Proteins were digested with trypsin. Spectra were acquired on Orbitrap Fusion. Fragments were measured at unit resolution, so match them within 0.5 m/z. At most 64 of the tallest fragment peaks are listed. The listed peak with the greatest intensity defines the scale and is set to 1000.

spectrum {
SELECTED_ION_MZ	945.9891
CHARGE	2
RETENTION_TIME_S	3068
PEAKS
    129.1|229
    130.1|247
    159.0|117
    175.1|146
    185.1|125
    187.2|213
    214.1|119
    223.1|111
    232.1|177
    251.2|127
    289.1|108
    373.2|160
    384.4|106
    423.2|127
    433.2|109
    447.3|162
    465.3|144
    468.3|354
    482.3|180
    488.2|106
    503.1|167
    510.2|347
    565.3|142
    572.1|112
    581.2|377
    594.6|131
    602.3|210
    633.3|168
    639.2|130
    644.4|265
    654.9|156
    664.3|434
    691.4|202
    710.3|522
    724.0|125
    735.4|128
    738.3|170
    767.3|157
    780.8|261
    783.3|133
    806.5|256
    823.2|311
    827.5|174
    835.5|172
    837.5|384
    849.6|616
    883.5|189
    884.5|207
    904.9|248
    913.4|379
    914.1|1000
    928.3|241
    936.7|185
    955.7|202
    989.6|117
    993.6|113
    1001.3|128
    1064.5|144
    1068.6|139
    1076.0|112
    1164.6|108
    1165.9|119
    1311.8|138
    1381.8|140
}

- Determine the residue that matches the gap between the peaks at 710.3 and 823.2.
  The step is 112.9; leucine or isoleucine (L/I) has residue mass 113.1 and matches it.

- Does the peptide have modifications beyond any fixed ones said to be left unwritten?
  The answer is no.

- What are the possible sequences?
  DEQHAEILAGYPVHIAK
How sure: 0.99

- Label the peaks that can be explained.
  [(129.1, "y1-H2O"), (130.1, "y1-NH3"), (373.2, "b3"), (468.3, "y4"), (482.3, "a4"), (510.2, "b4"), (581.2, "b5"), (664.3, "y6"), (691.4, "y13²⁺"), (710.3, "b6"), (806.5, "b7-NH3"), (823.2, "b7"), (827.5, "y7"), (837.5, "b15²⁺"), (884.5, "y8"), (955.7, "y9"), (989.6, "b9-H2O"), (1064.5, "b10"), (1068.6, "y10"), (1381.8, "y13")]

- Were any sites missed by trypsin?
  It has none.

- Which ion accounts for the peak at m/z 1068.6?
  The identity of the m/z 1068.6 peak is y10: the last 10 residues (LAGYPVHIAK), charge 1+.

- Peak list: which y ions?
  y4, y6, y7, y8, y9, y10 and y13.